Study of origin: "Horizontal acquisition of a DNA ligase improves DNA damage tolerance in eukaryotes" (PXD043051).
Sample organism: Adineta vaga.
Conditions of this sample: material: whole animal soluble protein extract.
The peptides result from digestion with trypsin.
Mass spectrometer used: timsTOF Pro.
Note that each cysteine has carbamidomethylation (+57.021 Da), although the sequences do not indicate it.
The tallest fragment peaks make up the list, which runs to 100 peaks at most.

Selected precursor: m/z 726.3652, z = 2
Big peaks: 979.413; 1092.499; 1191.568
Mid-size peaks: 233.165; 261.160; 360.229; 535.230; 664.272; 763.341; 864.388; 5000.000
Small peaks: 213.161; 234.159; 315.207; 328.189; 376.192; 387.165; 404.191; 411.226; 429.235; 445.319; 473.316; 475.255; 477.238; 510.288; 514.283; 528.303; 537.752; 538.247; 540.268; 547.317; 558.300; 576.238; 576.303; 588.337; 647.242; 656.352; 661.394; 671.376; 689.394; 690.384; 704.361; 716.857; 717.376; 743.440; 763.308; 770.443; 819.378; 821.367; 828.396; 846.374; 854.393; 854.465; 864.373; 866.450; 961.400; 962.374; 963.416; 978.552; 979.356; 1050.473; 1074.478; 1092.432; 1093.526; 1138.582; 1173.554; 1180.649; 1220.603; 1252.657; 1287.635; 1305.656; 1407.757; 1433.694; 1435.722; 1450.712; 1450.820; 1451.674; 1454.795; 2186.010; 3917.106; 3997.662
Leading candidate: FLVIDTVEMNDR
P(correct): 99%
Mods: none; Precursor error: +2.2 ppm; Matched intensity: 83%; Bonds covered: 8 of 11; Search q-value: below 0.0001; Precursor neutral mass: 1450.716 Da
Matched peaks: 404.191 -> y3, 535.230 -> y4, 664.272 -> y5, 763.341 -> y6, 864.388 -> y7, 979.413 -> y8, 1092.499 -> y9, 1191.568 -> y10, 261.160 -> b2, 360.229 -> b3, 473.316 -> b4, 588.337 -> b5, 689.394 -> b6, 387.165 -> y3-NH3, 647.242 -> y5-NH3, 846.374 -> y7-H2O, 961.400 -> y8-H2O, 537.752 -> y9-H2O++, 1173.554 -> y10-H2O, 1287.635 -> y11-NH3, 671.376 -> b6-H2O, 770.443 -> b7-H2O, 233.165 -> a2, 445.319 -> a4, 661.394 -> a6, 213.161 -> internal LV, 328.189 -> internal VID, 429.235 -> internal VIDT